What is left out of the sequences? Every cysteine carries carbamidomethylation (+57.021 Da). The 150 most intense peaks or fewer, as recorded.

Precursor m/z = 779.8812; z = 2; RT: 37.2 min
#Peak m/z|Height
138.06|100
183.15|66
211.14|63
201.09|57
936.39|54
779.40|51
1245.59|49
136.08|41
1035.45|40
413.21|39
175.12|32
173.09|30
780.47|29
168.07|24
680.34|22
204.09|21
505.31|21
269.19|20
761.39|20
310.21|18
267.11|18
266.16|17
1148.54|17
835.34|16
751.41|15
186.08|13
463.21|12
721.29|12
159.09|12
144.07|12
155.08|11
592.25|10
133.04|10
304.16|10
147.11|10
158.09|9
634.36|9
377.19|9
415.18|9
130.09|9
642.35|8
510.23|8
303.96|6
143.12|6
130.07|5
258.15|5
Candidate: AEIPLVTNEECQR
Assignment confidence: almost certain
PTMs: only the fixed ones
Monoisotopic mass: 1557.7457 Da
Precursor error: +1.4 ppm
Explained intensity: 34%
Bonds covered: 10 of 12
Protein match: Coagulation factor XI (F11, F6T3E4)
Protein positions: 535-547
Neutral mass: 1557.748 Da
Order not fixed by the main ion series: A1-E2, C11-Q12
Peaks accounted for: [(133.04, "immonium C(cam)"), (158.09, "y1-NH3+"), (173.09, "a2+"), (175.12, "y1+"), (201.09, "b2+"), (310.21, "internal-PLV"), (463.21, "y3+"), (592.25, "y4+"), (721.29, "y5+"), (835.34, "y6+"), (936.39, "y7+"), (1035.45, "y8+"), (1148.54, "y9+"), (1245.59, "y10+")]

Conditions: Sample species: Equus caballus. Sample conditions: material: synovial fluid; health: osteoarthritis; extract: ProteoMiner low-abundance protein enrichment, on-bead tryptic digest. Protease used: trypsin. The spectra were recorded on Q Exactive.